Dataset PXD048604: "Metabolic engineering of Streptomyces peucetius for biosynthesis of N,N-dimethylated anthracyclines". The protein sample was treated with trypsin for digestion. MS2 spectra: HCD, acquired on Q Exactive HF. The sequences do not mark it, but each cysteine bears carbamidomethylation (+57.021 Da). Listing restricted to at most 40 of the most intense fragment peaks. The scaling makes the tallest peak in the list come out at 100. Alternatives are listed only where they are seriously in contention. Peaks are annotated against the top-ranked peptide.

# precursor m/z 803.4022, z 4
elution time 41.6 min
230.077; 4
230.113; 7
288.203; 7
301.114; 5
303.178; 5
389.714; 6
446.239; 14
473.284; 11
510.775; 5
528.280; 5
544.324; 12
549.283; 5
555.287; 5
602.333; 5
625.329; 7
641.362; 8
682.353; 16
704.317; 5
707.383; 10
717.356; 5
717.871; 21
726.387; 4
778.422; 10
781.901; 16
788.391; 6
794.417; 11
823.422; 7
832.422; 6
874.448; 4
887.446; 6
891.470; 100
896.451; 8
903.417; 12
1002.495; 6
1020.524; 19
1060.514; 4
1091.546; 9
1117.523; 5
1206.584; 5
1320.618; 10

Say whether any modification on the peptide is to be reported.
No.

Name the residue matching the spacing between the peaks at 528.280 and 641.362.
The match is leucine or isoleucine (L/I): gap 113.082, residue mass 113.084.

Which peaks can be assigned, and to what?
y(3) 303.18, y(5) 473.28, y(6) 544.32, y(7) 707.38, y(8) 794.42, y(9) 891.47, y(9)++ 446.24, y(11) 1091.55, y(12) 1206.58, y(13) 1320.62, b(4) 528.28, b(5) 641.36, b(6) 778.42, b(6)++ 389.71, b(8)++ 510.78, b(10)++ 625.33, b(11)++ 682.35, b(12)++ 717.87, b(13)++ 781.90, b(14)++ 832.42, b(14)+++ 555.29, b(15)++ 896.45, b(18)++ 1060.51, y(9)-NH3 874.45, y(10)-H2O 1002.50, b(14)-H2O++ 823.42, b(15)-H2O++ 887.45, ND internal 230.08, TQ internal 230.11, NDA internal 301.11

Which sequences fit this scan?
{"RIEELHLETQNAQTQVNDAEPSYAGLGAR": "99%"}